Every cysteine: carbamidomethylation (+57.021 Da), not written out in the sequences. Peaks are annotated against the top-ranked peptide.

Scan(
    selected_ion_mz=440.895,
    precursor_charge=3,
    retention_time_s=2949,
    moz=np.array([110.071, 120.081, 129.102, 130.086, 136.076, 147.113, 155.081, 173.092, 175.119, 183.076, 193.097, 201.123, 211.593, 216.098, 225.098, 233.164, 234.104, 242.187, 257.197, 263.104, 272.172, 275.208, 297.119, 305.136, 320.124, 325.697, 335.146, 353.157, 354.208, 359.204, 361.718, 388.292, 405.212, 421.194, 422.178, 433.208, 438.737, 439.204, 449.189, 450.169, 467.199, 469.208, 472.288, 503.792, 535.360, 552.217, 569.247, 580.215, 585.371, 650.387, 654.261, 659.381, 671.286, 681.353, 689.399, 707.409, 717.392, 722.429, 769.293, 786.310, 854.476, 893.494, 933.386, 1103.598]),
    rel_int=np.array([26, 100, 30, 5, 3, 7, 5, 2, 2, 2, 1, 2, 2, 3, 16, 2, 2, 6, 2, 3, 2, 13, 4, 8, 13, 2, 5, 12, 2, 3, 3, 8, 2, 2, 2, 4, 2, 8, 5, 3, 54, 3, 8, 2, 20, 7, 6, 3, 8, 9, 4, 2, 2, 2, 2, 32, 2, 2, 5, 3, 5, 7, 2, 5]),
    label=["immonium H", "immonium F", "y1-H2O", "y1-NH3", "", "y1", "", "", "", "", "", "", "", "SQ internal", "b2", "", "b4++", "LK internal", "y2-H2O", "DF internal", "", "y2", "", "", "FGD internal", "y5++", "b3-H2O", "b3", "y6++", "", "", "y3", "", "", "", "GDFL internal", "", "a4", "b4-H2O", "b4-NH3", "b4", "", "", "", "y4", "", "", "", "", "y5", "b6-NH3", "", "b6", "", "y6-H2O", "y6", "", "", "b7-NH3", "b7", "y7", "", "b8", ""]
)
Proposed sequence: HSQNFGDFLKK - confident, 99%
PTMs: none | Chemical formula: C60H89N17O17 | Bond coverage: 9 of 10 | Observed mass: 1319.663 Da | Residues the ladder does not order: H1-S2

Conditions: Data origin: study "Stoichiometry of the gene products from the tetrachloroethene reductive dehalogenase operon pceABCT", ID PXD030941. Protease for the digest: trypsin. The peptides were measured on Orbitrap Exploris 480.